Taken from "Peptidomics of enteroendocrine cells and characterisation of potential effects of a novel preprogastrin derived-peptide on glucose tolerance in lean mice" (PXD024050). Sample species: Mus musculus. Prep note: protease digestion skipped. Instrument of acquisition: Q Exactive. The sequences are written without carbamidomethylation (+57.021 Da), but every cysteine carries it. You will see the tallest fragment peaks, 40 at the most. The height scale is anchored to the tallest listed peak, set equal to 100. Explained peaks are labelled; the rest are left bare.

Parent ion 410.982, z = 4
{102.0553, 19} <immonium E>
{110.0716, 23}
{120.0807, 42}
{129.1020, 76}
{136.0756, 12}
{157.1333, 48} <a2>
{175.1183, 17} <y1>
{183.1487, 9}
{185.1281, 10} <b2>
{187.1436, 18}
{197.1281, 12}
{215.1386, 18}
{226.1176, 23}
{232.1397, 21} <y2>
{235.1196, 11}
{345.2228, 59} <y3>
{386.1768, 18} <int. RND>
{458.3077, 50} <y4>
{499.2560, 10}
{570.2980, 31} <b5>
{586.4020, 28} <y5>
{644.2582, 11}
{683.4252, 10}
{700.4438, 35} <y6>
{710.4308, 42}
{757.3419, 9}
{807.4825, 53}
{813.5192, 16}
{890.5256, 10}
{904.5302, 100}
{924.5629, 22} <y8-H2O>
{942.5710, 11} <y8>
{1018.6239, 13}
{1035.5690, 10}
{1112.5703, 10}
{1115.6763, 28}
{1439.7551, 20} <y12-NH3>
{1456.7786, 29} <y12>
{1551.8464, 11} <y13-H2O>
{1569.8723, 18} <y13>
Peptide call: AIRNDEELNKLLGR (confidence 99%)
Molecular formula: C69H121N23O23 | Calculated mass: 1639.9006 Da | Share of listed intensity explained: 44% | Bond coverage: 10 of 13 | Precursor neutral mass: 1639.899 Da | Order not shown by the fragments: R3-D5, E7-L8